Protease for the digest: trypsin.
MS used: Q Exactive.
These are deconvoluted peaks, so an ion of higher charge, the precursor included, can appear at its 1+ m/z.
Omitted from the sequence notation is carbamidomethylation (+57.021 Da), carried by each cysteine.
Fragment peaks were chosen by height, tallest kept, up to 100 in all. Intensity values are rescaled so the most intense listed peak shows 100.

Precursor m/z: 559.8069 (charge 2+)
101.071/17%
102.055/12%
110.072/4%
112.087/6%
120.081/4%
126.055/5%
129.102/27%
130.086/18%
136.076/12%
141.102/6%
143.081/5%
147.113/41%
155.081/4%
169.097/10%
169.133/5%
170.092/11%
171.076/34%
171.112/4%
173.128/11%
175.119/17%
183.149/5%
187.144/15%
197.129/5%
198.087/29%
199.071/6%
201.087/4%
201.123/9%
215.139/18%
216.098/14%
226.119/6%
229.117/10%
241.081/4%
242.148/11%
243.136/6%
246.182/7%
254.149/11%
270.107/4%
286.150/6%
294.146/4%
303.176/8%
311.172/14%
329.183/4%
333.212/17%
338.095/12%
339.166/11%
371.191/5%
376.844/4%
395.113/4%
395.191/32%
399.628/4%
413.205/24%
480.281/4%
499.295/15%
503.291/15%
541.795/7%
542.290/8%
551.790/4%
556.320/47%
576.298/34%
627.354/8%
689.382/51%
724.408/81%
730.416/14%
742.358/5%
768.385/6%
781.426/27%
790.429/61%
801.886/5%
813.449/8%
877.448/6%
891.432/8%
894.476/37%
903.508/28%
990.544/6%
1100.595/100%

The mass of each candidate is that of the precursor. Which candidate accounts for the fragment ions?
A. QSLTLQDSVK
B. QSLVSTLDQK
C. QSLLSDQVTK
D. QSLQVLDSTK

The answer is A. Matched b and y fragment ions: 10 for A, 7 for B, 6 for C and 7 for D.

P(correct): 99%
Peak annotations:
a1	101.07
y1-H2O	129.10
y1-NH3	130.09
y1	147.11
b2-H2O	198.09
b2-NH3	199.07
b2	216.10
y2	246.18
b3-H2O	311.17
b3	329.18
y3	333.21
b4-NH3	413.21
y5	576.30
y6	689.38
b7-H2O	768.39
y7	790.43
y8	903.51
y9	990.54